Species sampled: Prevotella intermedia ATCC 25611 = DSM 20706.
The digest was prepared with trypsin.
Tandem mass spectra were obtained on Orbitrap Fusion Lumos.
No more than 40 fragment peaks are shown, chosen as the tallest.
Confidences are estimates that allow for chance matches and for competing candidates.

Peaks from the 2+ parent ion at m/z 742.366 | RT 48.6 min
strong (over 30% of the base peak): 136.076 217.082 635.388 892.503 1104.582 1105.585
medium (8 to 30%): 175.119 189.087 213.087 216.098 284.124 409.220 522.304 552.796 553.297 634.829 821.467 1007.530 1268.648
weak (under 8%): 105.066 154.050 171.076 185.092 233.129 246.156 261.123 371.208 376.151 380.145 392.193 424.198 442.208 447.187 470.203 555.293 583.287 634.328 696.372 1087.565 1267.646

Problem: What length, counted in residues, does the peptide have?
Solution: A total of 12 residues.

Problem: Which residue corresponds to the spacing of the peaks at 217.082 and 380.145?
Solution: The spacing of 163.063 matches tyrosine (Y), whose residue mass is 163.063.

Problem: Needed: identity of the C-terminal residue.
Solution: Arginine, written R.

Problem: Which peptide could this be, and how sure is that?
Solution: SQ[Deamidated]YPDAWLLYAR
Est. probability: 98%

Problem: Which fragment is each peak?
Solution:
175.119,y1
246.156,y2
409.220,y3
522.304,y4
635.388,y5
821.467,y6
892.503,y7
1007.530,y8
1104.582,y9
552.796,y9 2+
1267.646,y10
634.328,y10 2+
217.082,b2
380.145,b3
392.193,y3-NH3
1087.565,y9-NH3
189.087,a2
185.092,internal PD-CO
213.087,internal PD
233.129,internal YP-CO
261.123,internal YP
284.124,internal PDA
371.208,internal AWL
376.151,internal YPD
447.187,internal YPDA
470.203,internal PDAW
583.287,internal PDAWL
696.372,internal PDAWLL
136.076,immonium Y
553.297,y9 2+ isotope
1105.585,y9 isotope

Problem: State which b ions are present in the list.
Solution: b2 and b3.